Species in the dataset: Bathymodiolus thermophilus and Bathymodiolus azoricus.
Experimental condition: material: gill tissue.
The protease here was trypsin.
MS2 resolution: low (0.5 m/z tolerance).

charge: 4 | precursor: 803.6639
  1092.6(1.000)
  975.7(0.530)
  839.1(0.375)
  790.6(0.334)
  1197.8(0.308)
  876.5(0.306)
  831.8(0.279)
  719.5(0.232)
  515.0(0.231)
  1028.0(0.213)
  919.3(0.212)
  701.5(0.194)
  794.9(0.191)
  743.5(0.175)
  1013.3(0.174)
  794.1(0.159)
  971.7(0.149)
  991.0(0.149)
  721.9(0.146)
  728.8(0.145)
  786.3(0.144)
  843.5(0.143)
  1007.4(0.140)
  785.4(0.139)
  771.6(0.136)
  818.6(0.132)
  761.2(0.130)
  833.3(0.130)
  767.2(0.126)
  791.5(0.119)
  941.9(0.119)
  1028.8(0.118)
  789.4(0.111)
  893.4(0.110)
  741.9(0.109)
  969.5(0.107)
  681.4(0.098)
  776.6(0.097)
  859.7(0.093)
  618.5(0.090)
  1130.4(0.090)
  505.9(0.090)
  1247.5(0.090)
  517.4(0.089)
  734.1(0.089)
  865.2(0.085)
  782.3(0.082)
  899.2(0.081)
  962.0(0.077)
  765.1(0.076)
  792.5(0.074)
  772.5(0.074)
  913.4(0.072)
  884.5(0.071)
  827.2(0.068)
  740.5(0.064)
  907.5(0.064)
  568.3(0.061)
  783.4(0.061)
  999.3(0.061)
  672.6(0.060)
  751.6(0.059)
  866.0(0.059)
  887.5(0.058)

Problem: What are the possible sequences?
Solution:
  VDAIFKYEGDGFGDRGDVIEPIVTTQTIR: very high

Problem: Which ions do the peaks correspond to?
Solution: {"515.0": "y9^2+", "517.4": "y4", "618.5": "y5", "701.5": "y6-H2O", "719.5": "y6", "771.6": "y14^2+", "818.6": "y7", "907.5": "y16^2+", "971.7": "b18^2+", "975.7": "b27^3+", "1028.0": "b19^2+", "1092.6": "b20^2+", "1197.8": "b22^2+", "1247.5": "b23^2+"}

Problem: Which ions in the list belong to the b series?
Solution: b18, b19, b20, b22, b23 and b27.

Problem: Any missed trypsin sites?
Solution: n = 2; after K6 and R15.

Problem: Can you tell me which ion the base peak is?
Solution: The peak at m/z 1092.6 is b20^2+: the first 20 residues (VDAIFKYEGDGFGDRGDVIE), charge 2+.